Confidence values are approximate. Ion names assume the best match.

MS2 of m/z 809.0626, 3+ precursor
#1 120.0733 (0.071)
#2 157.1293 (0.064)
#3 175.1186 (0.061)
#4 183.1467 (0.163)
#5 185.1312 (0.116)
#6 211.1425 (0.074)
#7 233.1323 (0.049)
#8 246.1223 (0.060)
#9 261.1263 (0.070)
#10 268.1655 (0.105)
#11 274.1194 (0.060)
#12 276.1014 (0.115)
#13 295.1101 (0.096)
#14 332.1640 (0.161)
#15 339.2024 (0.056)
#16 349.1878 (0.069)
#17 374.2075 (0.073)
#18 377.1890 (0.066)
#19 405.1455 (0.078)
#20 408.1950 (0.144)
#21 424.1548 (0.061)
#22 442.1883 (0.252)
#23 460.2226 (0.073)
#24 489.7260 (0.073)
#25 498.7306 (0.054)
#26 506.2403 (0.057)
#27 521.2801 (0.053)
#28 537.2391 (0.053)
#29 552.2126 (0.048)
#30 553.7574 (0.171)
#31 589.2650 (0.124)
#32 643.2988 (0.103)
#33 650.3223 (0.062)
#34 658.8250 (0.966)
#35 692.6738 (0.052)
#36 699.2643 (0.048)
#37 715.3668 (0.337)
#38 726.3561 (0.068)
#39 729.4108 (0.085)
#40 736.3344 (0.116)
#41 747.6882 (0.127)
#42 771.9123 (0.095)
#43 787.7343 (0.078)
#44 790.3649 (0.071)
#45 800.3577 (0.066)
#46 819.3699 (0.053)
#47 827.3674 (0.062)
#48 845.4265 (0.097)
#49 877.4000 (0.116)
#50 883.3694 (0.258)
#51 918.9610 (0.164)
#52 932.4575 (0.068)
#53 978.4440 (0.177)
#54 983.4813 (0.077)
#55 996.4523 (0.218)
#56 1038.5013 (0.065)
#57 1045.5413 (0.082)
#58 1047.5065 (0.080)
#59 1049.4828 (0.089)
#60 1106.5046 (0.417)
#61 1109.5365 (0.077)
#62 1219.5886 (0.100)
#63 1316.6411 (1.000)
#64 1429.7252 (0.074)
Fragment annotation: y1 = 175.1186, y4 = 506.2403, y5 = 643.2988, y6 = 790.3649, y7 = 877.4000, y8 = 978.4440, y8²⁺ = 489.7260, y9 = 1049.4828, y10 = 1106.5046, y10²⁺ = 553.7574, y11 = 1219.5886, y12 = 1316.6411, y12²⁺ = 658.8250, y13 = 1429.7252, y13²⁺ = 715.3668, y14²⁺ = 771.9123, y15²⁺ = 845.4265, y16²⁺ = 918.9610, y17²⁺ = 983.4813, y18²⁺ = 1047.5065, y19³⁺ = 747.6882, b2 = 185.1312, b3 = 332.1640, b4 = 460.2226, b5 = 589.2650, b6 = 736.3344, b7 = 883.3694, b8 = 996.4523, b9 = 1109.5365, y18-H2O²⁺ = 1038.5013, b3-CH4SO = 268.1655, b7-CH4SO = 819.3699, b8-CH4SO = 932.4575, b9-CH4SO = 1045.5413, precursor-CH4SO³⁺ = 787.7343, internal-LP = 211.1425, internal-M[+15.9949]I-CO = 233.1323, internal-M[+15.9949]I = 261.1263, internal-M[+15.9949]Q = 276.1014, internal-FM[+15.9949] = 295.1101, internal-PIGA = 339.2024, internal-M[+15.9949]QE = 405.1455, internal-FM[+15.9949]I = 408.1950, internal-EFM[+15.9949] = 424.1548, internal-FM[+15.9949]IL = 521.2801, internal-EFM[+15.9949]I = 537.2391, internal-M[+15.9949]QEF = 552.2126
Interpretation: LAM[+15.9949]QEFM[+15.9949]ILPIGATSFHEAMR
Reliability: 99%
PTMs: oxidation on M3 and oxidation on M7; Elemental formula: C107H169N27O31S3; Monoisotopic mass: 2424.1640 Da; Measured neutral mass: 2424.166 Da; Order not shown by the fragments: L1-A2, E18-M20

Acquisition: The sample material stems from Heligmosomoides polygyrus bakeri. Sample conditions: material: excretory-secretory products; time: L4 stage (6 days post infection). The enzyme used for digestion was trypsin. Instrument of acquisition: LTQ Orbitrap Elite.